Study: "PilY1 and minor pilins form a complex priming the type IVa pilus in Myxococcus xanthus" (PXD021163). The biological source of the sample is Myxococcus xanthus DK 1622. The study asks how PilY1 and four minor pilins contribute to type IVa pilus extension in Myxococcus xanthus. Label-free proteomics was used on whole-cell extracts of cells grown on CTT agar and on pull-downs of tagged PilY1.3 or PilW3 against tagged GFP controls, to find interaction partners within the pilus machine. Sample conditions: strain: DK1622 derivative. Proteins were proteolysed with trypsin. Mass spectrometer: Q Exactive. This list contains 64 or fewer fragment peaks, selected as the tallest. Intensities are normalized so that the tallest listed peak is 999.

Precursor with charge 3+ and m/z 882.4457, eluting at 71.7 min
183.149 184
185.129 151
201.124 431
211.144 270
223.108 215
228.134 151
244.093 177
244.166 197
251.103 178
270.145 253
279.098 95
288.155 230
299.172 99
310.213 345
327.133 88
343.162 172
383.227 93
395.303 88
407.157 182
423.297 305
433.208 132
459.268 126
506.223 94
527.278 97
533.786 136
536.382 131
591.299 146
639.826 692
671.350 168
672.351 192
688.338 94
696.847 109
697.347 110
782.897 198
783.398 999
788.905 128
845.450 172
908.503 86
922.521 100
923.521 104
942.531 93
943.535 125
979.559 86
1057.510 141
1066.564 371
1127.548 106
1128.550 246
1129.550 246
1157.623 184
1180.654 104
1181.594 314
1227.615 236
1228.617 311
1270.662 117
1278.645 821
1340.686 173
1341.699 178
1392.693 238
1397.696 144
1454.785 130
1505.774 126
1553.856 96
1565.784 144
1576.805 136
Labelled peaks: 908.50 [y7] | 1066.56 [y9] | 533.79 [y9++] | 1181.59 [y10] | 591.30 [y10++] | 1278.65 [y11] | 639.83 [y11++] | 1392.69 [y12] | 696.85 [y12++] | 1505.77 [y13] | 1576.81 [y14] | 788.91 [y14++] | 845.45 [y15++] | 201.12 [b2] | 288.16 [b3] | 688.34 [y12-NH3++] | 270.15 [b3-H2O] | 433.21 [b4-H2O] | 299.17 [int(AIN)] | 327.13 [int(NPN(+0.98))] | 343.16 [int(DQV)] | 407.16 [int(YDQ)] | 506.22 [int(YDQV)] | 697.35 [y12++ M+1]
Top hit: SLSYYDQVIAINPN(+0.98)SANTYLNKR
Match confidence: probable
PTMs: deamidation on N14
Calculated mass: 2644.3133 Da
Precursor mass error: +0.7 ppm
Share of listed intensity explained: 42%
Bonds covered: 10 of 22
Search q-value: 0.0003
From protein: Tetratricopeptide repeat protein (MXAN_4208, Q1D4P0)
Location: 166-188
Order taken from the database: S1-L2, Y4-V8, S15-A16, N17-R23